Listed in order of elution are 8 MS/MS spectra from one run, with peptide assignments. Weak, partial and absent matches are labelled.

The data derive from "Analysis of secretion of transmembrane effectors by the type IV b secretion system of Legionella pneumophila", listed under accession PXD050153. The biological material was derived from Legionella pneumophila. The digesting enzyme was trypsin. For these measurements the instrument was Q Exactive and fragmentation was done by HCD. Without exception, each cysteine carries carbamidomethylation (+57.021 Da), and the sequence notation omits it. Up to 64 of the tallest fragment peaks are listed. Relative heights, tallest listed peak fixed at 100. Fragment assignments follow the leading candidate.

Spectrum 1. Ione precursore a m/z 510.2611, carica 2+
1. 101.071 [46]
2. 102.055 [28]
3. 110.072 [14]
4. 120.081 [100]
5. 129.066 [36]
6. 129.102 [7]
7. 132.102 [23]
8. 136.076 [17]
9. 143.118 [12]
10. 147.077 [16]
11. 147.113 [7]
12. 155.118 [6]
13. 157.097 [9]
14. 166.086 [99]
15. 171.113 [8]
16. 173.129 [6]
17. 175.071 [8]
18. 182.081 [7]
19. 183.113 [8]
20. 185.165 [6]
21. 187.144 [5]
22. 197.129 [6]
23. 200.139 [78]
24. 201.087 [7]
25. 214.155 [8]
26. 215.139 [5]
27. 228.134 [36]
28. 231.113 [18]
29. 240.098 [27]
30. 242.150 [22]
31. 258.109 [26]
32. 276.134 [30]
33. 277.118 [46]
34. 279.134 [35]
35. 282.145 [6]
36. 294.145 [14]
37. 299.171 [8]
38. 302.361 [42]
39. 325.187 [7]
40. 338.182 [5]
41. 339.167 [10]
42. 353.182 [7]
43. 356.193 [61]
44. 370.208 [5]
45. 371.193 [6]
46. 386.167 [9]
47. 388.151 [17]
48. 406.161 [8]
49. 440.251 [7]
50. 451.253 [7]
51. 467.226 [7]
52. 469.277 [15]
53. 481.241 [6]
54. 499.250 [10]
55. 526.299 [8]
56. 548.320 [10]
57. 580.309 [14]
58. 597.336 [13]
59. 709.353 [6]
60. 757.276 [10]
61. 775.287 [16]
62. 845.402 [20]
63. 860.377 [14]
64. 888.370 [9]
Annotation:
* 120.081 = imm(F)
* 166.086 = y1
* 200.139 = a2
* 356.193 = b3
* 101.071 = imm(Q)
* 277.118 = y2-NH3
* 228.134 = b2
* 129.066 = GA internal
* 276.134 = y2-H2O
* 102.055 = imm(E)
* 240.098 = EQ-H2O internal
* 258.109 = EQ internal
* 242.150 = IQ internal
* 469.277 = b4
* 580.309 = b6-NH3
* 294.145 = y2
* 597.336 = b6
* 143.118 = IG-CO internal
* 339.167 = b3-NH3
* 386.167 = GAEQ internal
* 171.113 = IG internal
* 526.299 = b5
* 406.161 = y3-NH3
* 299.171 = QIG internal
* 214.155 = IQ-CO internal
* 201.087 = AE internal
* 371.193 = IGAE internal
* 709.353 = b7-NH3
* 370.208 = QIGA internal
* 338.182 = b3-H2O
Candidate peptides:
* NIQIGAEQF (0.99)

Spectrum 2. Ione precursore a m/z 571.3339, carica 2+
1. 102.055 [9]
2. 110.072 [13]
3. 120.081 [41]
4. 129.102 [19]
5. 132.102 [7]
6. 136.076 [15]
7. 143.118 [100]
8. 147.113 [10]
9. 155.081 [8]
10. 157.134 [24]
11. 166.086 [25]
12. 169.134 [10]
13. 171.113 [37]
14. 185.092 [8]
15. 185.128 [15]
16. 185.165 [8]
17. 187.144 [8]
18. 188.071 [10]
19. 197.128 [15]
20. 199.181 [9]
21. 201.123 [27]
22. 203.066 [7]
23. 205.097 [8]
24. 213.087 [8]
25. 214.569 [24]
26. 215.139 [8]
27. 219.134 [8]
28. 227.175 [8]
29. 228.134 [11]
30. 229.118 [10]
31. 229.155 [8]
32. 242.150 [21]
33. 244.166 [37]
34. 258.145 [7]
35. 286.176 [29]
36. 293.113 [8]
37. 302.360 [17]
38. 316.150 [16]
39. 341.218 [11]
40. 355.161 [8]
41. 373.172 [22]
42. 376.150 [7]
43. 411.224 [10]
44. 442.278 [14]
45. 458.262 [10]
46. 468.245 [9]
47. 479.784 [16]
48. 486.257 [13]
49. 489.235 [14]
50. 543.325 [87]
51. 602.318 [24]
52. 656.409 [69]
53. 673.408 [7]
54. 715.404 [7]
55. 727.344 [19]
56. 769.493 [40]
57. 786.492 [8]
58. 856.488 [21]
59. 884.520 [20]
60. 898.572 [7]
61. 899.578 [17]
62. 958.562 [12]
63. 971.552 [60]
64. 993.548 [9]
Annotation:
* 143.118 = a2
* 543.325 = y5
* 656.409 = y6
* 971.552 = y9
* 769.493 = y7
* 171.113 = b2
* 286.176 = y3
* 201.123 = IS internal
* 373.172 = b4
* 856.488 = b8
* 884.520 = y8
* 316.150 = ISD internal
* 197.128 = IT-H2O internal
* 442.278 = y4
* 486.257 = b5
* 229.118 = DL internal
* 458.262 = a5
* 199.181 = LI-CO internal
* 468.245 = b5-H2O
* 227.175 = LI internal
* 155.081 = PG internal
* 355.161 = b4-H2O
* 215.139 = IT internal
* 187.144 = IT-CO internal
* 132.102 = y1
* 258.145 = b3
* 203.066 = SD internal
Candidate peptides:
* GISDLITRPGL (0.99)

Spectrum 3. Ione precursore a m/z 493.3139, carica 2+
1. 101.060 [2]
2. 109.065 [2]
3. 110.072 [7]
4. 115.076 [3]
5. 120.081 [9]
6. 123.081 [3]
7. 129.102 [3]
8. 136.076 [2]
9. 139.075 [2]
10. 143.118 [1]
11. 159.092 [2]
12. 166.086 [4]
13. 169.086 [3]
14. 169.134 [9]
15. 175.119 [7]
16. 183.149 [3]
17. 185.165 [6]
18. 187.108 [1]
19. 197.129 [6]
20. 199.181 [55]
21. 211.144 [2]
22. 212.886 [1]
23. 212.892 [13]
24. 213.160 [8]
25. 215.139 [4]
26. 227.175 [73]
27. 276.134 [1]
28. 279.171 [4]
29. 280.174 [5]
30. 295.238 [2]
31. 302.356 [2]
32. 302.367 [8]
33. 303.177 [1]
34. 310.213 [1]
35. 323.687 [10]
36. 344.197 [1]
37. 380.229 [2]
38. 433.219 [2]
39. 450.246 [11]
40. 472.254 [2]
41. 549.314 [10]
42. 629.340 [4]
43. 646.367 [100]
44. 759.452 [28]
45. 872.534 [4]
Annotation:
* 646.367 = y5
* 227.175 = b2
* 199.181 = a2
* 759.452 = y6
* 450.246 = y3
* 549.314 = y4
* 323.687 = y5++
* 120.081 = imm(F)
* 169.134 = PV-CO internal
* 175.119 = y1
* 197.129 = PV internal
* 629.340 = y5-NH3
* 872.534 = y7
* 183.149 = LP-CO internal
* 433.219 = y3-NH3
* 380.229 = y6++
* 211.144 = LP internal
* 472.254 = PVFQ internal
* 276.134 = FQ internal
* 310.213 = LPV internal
* 344.197 = PVF internal
* 303.177 = y2
Candidate peptides:
* LLLPVFQR (0.99)

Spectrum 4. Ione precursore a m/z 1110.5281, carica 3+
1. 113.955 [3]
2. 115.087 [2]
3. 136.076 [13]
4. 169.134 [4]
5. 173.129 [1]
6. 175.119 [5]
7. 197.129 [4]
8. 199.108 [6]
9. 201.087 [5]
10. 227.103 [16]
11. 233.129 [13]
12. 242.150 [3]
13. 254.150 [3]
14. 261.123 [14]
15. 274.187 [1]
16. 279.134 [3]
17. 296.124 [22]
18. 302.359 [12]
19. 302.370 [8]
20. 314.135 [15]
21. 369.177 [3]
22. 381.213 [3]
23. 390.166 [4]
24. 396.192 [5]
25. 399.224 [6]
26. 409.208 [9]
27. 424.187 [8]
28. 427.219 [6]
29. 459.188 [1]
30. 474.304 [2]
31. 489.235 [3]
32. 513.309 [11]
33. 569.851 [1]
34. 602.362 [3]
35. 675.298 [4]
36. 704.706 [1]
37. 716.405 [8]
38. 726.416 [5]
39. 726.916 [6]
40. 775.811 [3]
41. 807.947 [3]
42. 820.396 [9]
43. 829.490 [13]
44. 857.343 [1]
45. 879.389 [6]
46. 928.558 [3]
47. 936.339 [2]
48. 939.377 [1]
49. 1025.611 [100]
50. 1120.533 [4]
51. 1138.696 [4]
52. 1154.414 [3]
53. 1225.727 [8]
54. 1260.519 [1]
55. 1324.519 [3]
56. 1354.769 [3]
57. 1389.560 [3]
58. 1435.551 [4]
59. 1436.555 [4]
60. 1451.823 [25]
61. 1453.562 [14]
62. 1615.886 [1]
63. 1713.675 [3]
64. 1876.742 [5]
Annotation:
* 1025.611 = y9
* 1451.823 = y13
* 296.124 = PES-H2O internal
* 227.103 = EP internal
* 314.135 = PES internal
* 261.123 = PY internal
* 1453.562 = b12
* 829.490 = y7
* 233.129 = PY-CO internal
* 136.076 = imm(Y)
* 513.309 = y9++
* 424.187 = PYY internal
* 1225.727 = y11
* 716.405 = y6
* 427.219 = PESL internal
* 726.916 = y13++ isotope
* 199.108 = EP-CO internal
* 1876.742 = b15
* 175.119 = y1
* 201.087 = b2
* 726.416 = y13++
* 1138.696 = y10
* 1436.555 = b12-H2O isotope
* 1435.551 = b12-H2O
* 169.134 = PV-CO internal
* 390.166 = YEP internal
* 197.129 = PV internal
* 807.947 = y14++
* 1354.769 = y12
* 1324.519 = b11
* 369.177 = b4-H2O
* 1389.560 = b12-CH4SO
* 928.558 = y8
* 1713.675 = b14
* 602.362 = y5
* 775.811 = b13++
* 474.304 = y4
* 274.187 = y2
* 857.343 = b14++
* 569.851 = y10++
* 1260.519 = b11-CH4SO
Candidate peptides:
* EAVSM(ox)TMEHEYEPYYPESLPVINQSLVR selected as M+2 (0.50)
* EAVSMTM(ox)EHEYEPYYPESLPVINQSLVR selected as M+2 (0.45)

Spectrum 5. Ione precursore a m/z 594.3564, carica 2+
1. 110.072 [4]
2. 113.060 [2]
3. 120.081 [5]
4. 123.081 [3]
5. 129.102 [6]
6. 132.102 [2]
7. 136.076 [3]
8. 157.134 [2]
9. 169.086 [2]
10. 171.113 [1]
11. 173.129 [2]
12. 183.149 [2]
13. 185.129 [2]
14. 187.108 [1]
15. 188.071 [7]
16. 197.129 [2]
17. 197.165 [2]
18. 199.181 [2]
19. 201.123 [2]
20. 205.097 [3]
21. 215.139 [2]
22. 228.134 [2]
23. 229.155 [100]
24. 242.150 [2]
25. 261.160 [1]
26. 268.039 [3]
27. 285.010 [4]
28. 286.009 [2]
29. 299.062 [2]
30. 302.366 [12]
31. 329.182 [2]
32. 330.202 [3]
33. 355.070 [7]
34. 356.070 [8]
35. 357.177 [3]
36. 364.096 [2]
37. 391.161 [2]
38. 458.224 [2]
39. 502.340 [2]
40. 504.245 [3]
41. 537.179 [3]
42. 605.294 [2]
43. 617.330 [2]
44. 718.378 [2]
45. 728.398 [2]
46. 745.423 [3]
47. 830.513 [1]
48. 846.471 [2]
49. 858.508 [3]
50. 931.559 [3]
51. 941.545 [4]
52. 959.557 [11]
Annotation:
* 229.155 = y2
* 959.557 = b8
* 120.081 = imm(F)
* 941.545 = b8-H2O
* 931.559 = a8
* 858.508 = b7
* 330.202 = y3
* 745.423 = b6
* 504.245 = LFEN internal
* 357.177 = ENL internal
* 458.224 = ENLT internal
* 197.129 = LT-H2O internal
* 329.182 = NLT internal
* 132.102 = y1
* 728.398 = b6-NH3
* 228.134 = NL internal
* 391.161 = FEN internal
* 215.139 = LT internal
* 502.340 = b4
* 830.513 = a7
* 261.160 = LF internal
Candidate peptides:
* KILFENLTPL (0.99)

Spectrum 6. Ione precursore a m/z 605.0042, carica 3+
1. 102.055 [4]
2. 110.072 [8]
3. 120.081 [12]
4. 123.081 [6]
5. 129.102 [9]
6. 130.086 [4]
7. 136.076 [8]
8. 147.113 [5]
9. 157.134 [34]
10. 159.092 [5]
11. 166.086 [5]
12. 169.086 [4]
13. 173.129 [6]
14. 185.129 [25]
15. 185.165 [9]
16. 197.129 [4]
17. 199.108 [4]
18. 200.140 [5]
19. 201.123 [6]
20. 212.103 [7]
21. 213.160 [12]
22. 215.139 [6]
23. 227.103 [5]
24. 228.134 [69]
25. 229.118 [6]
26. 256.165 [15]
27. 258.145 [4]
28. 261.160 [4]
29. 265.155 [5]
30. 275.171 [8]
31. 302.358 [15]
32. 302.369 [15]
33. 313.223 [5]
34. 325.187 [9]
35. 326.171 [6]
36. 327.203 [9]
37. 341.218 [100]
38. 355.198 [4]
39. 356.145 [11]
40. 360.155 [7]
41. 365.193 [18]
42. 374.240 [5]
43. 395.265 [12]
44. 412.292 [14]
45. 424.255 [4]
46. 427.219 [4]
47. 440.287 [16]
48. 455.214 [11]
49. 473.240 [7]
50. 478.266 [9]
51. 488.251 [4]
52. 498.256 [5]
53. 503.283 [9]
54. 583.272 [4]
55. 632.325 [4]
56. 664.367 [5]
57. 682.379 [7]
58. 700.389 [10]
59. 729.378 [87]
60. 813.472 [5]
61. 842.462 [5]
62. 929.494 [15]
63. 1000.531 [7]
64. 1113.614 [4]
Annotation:
* 729.378 = y6
* 157.134 = a2
* 185.129 = b2
* 365.193 = y6++
* 256.165 = b3
* 929.494 = y8
* 455.214 = PEEV internal
* 356.145 = PEE internal
* 700.389 = b7
* 129.102 = y1-H2O
* 503.283 = y4
* 275.171 = y2
* 682.379 = b7-H2O
* 1000.531 = y9
* 842.462 = y7
* 147.113 = y1
* 374.240 = y3
* 813.472 = b8
* 583.272 = PEEVQ internal
* 632.325 = y5
* 427.219 = SLPE internal
* 130.086 = y1-NH3
* 258.145 = y2-NH3
* 102.055 = imm(E)
* 1113.614 = y10
Candidate peptides:
* ALALTTELASLPEEVQK (0.99)

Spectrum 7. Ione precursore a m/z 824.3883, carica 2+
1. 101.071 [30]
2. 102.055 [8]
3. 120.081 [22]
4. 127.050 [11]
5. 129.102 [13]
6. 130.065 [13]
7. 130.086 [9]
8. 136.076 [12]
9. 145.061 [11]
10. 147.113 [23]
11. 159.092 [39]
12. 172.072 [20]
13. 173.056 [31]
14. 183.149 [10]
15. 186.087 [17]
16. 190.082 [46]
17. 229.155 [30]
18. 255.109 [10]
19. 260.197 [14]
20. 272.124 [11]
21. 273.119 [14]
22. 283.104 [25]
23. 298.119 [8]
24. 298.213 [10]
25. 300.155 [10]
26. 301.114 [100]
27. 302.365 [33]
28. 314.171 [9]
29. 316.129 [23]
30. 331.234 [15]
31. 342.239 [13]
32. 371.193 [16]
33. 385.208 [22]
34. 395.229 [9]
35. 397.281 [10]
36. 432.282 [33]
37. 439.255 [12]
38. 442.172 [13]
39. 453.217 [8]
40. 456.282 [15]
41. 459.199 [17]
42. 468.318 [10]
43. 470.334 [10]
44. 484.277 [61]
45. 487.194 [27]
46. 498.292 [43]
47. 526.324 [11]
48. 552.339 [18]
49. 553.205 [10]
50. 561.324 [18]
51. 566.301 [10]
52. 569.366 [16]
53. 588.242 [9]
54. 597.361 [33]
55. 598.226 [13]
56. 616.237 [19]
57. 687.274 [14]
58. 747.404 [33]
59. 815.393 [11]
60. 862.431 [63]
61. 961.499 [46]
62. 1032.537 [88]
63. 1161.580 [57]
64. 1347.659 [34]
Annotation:
* 301.114 = b3
* 1032.537 = y9
* 862.431 = y7
* 1161.580 = y10
* 961.499 = y8
* 159.092 = imm(W)
* 1347.659 = y11
* 432.282 = y4
* 747.404 = y6
* 173.056 = b2
* 101.071 = imm(Q)
* 487.194 = b4
* 283.104 = b3-H2O
* 316.129 = WE internal
* 147.113 = y1
* 616.237 = b5
* 561.324 = y5
* 186.087 = GQ internal
* 459.199 = a4
* 331.234 = y3
* 260.197 = y2
* 687.274 = b6
* 273.119 = a3
* 598.226 = b5-H2O
* 129.102 = y1-H2O
* 145.061 = a2
* 300.155 = EAV internal
* 130.086 = y1-NH3
* 588.242 = a5
* 298.119 = WE-H2O internal
* 102.055 = imm(E)
Candidate peptides:
* N(deam)GQWEAVDWETALK (0.95)

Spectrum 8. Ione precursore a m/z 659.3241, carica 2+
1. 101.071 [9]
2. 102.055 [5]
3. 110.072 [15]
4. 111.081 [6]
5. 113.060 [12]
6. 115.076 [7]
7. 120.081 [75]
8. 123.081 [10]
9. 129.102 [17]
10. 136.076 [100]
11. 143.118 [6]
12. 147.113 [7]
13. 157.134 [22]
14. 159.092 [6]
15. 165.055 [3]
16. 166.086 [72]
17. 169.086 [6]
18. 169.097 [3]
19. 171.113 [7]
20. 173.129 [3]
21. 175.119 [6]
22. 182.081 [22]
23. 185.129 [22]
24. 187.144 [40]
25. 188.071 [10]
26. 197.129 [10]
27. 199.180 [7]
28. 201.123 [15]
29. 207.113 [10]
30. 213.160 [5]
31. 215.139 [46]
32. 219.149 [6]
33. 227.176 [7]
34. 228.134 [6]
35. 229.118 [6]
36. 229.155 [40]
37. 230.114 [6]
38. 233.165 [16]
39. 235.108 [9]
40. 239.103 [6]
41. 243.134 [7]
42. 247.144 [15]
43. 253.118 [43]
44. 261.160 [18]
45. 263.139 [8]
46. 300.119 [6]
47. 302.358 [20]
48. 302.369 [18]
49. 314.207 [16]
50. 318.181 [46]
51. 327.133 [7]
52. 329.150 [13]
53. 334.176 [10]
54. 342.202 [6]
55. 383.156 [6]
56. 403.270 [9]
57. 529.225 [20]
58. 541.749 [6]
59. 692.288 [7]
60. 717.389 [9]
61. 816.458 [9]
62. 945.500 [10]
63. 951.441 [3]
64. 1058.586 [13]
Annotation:
* 136.076 = imm(Y)
* 120.081 = imm(F)
* 166.086 = y1
* 215.139 = b2
* 187.144 = a2
* 529.225 = PSDTQ internal
* 314.207 = b3
* 329.150 = y2
* 197.129 = b2-H2O
* 101.071 = imm(Q)
* 692.288 = PSDTQY internal
* 300.119 = PSD internal
Candidate peptides:
* TIVFPSDTQYF (0.45)
* anything else (0.55)